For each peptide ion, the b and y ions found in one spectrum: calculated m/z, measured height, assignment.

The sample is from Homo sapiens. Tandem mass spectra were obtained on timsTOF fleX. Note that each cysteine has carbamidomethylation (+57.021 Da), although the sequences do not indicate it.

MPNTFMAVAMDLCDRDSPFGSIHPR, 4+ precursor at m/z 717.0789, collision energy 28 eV
<pre>
409.231;88 <y(3)>
591.260;64 <b(5)>
609.347;45 <y(5)>
666.368;66 <y(6)>
722.300;94 <b(6)>
772.357;97 <y(13)(2+)>
793.337;94 <b(7)>
813.437;78 <y(7)>
828.899;91 <y(14)(2+)>
886.413;60 <y(15)(2+)>
892.406;98 <b(8)>
910.489;57 <y(8)>
951.933;98 <y(16)(2+)>
963.443;76 <b(9)>
987.451;68 <y(17)(2+)>
1094.483;23 <b(10)>
1100.470;100 <b(19)(2+)>
</pre>

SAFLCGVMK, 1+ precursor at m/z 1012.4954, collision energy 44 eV
<pre>
419.229;12 <b(4)>
434.243;36 <y(4)>
594.274;41 <y(5)>
636.281;69 <b(6)>
707.358;55 <y(6)>
735.349;67 <b(7)>
854.426;100 <y(7)>
866.390;81 <b(8)>
</pre>

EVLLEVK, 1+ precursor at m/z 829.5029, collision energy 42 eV
<pre>
342.202;84 <b(3)>
375.224;67 <y(3)>
455.286;100 <b(4)>
488.308;66 <y(4)>
584.329;59 <b(5)>
601.392;43 <y(5)>
683.397;95 <b(6)>
700.460;34 <y(6)>
</pre>

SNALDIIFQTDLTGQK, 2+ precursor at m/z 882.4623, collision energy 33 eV
<pre>
273.119;61 <b(3)>
386.203;33 <b(4)>
501.230;70 <b(5)>
614.314;47 <b(6)>
661.352;9 <y(6)>
727.398;63 <b(7)>
762.399;25 <y(7)>
874.467;49 <b(8)>
890.458;19 <y(8)>
1002.525;100 <b(9)>
1037.526;68 <y(9)>
1103.573;21 <b(10)>
1150.610;10 <y(10)>
1378.721;10 <y(12)>
</pre>

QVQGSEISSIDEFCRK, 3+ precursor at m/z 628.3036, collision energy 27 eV
<pre>
356.193;38 <b(3)>
571.269;51 <y(9)(2+)>
627.811;62 <y(10)(2+)>
629.289;45 <b(6)>
739.356;67 <y(5)>
742.373;48 <b(7)>
764.359;100 <y(13)(2+)>
828.388;47 <y(14)(2+)>
1054.499;56 <y(8)>
</pre>

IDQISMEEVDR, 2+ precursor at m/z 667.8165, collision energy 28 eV
<pre>
290.146;100 <y(2)>
357.177;53 <b(3)>
389.214;55 <y(3)>
470.261;52 <b(4)>
518.257;20 <y(4)>
647.299;57 <y(5)>
778.340;47 <y(6)>
865.372;66 <y(7)>
978.456;45 <y(8)>
1045.487;50 <b(9)>
1106.515;33 <y(9)>
1221.542;31 <y(10)>
</pre>